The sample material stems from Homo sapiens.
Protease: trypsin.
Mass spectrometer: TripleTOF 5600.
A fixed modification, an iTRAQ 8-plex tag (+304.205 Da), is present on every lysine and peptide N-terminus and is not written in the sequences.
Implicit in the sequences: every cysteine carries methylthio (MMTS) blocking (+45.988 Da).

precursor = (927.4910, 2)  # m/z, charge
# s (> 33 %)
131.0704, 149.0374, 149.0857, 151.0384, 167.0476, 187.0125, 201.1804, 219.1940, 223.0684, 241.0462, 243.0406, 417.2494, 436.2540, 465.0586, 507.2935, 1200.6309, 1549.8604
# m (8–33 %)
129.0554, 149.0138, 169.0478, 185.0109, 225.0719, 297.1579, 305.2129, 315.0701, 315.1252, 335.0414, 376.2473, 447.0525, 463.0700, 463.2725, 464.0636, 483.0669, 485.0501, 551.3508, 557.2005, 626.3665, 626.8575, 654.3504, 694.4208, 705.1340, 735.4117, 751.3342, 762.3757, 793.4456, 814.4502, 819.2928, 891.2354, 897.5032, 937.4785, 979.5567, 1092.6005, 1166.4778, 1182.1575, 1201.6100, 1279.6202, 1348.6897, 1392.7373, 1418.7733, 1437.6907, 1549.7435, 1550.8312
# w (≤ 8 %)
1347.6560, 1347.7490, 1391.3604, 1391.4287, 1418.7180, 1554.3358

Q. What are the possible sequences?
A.
1. MAFPLLDMVDLER 0.99

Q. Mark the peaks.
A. b1 (436.2540); y3 (417.2494); y10 (1200.6309); b2 (507.2935); a3 (626.3665); intact tag (305.2129); b3 (654.3504); y6 (762.3757); b7 (1092.6005); b11 (1550.8312); y12 (1418.7180)

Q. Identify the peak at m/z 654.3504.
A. m/z 654.3504 represents b3, namely the first 3 residues (MAF), charge 1+.

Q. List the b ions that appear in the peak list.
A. b1, b2, b3, b7 and b11.